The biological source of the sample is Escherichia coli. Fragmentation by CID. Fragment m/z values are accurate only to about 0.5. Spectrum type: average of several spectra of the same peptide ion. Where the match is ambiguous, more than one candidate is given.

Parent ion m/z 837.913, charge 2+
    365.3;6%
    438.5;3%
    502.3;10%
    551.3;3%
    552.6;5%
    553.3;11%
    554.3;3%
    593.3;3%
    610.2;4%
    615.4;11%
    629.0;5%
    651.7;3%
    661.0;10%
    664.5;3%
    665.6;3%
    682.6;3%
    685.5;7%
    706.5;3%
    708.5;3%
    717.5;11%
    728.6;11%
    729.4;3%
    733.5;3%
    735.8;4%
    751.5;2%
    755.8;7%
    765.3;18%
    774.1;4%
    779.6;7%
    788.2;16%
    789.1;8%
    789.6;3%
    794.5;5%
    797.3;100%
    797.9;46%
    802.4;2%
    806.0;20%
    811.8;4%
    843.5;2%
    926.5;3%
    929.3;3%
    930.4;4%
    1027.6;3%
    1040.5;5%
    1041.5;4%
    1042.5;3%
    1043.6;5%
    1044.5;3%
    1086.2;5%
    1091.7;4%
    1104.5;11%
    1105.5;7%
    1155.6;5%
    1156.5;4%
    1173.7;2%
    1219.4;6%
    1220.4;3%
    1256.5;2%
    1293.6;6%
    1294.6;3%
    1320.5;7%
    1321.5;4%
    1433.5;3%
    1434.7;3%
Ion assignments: y3 +AM[+15.9949]K = 365.3 | y4 +H = 502.3 | y5 +L = 615.4 | y6 +I = 728.6 | y7 +D = 843.5 | y9 +NM[+15.9949] = 1104.5 | y11 +TD = 1320.5 | y11 2+ = 661.0 | y12 2+ +L = 717.5 | y13 2+ +L = 774.1 | b6 = 685.5 | b10 = 1173.7 | b5-H2O = 553.3 | b8-NH3 = 930.4 | b9-NH3 = 1043.6 | b10-H2O = 1155.6 | b11-NH3 = 1293.6 | b13 2+ or y13-H2O 2+ = 765.3 | y6 iso1 = 729.4 | b9-NH3 iso1 = 1044.5 | y9 iso1 = 1105.5 | b11-NH3 iso1 = 1294.6 | y11 iso1 = 1321.5
Plausible peptides:
  QLLTDNM[+15.9949]DILHAM[+15.9949]K | near certain
Elemental formula: C70H119N19O24S2; Theoretical neutral mass: 1673.8117 Da; Matched intensity: 34%; Protein match: ATP-dependent zinc metalloprotease FtsH (ftsH, P0AAI3); Protein positions: 562-575; Order not shown by the fragments: T4-D5, A12-K14